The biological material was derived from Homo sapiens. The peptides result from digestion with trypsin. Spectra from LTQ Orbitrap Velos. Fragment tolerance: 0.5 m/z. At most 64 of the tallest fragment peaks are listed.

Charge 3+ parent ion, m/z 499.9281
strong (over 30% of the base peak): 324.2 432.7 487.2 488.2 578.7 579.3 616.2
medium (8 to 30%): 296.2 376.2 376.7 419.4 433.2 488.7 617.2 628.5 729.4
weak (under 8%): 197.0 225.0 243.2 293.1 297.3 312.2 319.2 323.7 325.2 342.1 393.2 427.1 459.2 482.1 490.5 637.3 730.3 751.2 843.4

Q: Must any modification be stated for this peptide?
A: No, none to report.

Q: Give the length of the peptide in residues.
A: The peptide is 12 residues long.

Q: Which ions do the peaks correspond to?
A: y2 at 312.2; y5 at 637.3; y5++ at 319.2; y6++ at 376.2; y7++ at 432.7; y9++ at 578.7; y10++ at 628.5; y10+++ at 419.4; b2-H2O at 225.0; b3-H2O at 324.2; b4-H2O at 487.2; b5-H2O at 616.2; b6-H2O at 729.4; y8-NH3++ or y8-H2O++ at 488.7; b5-H2O isotope at 617.2; b6-H2O isotope at 730.3

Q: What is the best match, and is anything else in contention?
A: ELVYELNPLDHR - confident

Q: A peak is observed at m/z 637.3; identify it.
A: Identity of m/z 637.3: y5 - the last 5 residues (PLDHR), charge 1+.

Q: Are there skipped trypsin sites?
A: None were missed.

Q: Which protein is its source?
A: Complement C4-A (C4A, P0C0L4), residues 943 to 954 (other genes whose proteins hold it: 1).

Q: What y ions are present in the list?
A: y2, y5, y6, y7, y9 and y10.